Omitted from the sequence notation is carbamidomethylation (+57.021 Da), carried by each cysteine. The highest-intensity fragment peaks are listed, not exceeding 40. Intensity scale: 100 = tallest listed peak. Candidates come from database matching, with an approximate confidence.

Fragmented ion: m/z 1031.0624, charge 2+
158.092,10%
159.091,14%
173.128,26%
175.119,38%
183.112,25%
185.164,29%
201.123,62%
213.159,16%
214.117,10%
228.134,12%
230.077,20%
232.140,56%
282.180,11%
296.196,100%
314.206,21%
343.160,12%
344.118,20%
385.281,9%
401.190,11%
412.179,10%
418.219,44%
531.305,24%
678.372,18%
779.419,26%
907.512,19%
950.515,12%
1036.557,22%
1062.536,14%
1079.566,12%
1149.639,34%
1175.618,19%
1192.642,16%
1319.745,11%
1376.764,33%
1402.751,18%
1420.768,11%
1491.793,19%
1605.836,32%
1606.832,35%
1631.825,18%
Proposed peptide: none found
Observed mass: 2060.110 Da

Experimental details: The proteins had been digested by trypsin. Frag. method: HCD.